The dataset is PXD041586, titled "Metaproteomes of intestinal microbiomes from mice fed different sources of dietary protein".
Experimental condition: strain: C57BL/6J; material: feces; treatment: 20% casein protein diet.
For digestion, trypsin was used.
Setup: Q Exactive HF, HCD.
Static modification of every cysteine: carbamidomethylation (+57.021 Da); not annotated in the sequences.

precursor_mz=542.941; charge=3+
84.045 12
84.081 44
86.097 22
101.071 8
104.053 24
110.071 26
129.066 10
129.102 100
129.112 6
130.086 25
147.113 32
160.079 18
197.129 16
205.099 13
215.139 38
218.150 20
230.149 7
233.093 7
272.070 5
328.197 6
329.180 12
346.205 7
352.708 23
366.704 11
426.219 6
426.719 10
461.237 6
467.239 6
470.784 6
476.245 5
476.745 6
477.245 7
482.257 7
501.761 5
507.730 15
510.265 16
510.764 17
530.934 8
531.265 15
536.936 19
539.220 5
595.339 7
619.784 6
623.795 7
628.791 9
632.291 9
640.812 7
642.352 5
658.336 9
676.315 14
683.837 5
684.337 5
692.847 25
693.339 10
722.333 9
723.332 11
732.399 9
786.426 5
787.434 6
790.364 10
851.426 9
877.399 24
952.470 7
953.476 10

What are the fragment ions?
[(147.113, "y1"), (218.150, "y2"), (346.205, "y3"), (461.237, "y4"), (676.315, "y6"), (790.364, "y7"), (877.399, "y8"), (507.730, "y9++"), (628.791, "y11++"), (692.847, "y12++"), (476.245, "b8++"), (129.102, "y1-H2O"), (130.086, "y1-NH3"), (328.197, "y3-H2O"), (329.180, "y3-NH3"), (619.784, "y11-H2O++"), (683.837, "y12-H2O++"), (684.337, "y12-NH3++"), (482.257, "b4-H2O"), (595.339, "b5-H2O"), (732.399, "b6-H2O"), (366.704, "b6-H2O++"), (467.239, "b8-H2O++"), (510.764, "b9-H2O++"), (632.291, "b11-H2O++"), (215.139, "a2"), (536.936, "prec-H2O+++"), (84.045, "immonium E-H2O"), (84.081, "immonium K-NH3"), (86.097, "immonium L/I"), (101.071, "immonium Q"), (110.071, "immonium H")]

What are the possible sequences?
1. EIKELHSNSQDQAK - 0.99

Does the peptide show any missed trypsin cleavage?
It contains 1, located after K3.

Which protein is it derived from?
Sucrase-isomaltase, intestinal (Mgam, A0A571BF69, Mus musculus), residues 1371 to 1384.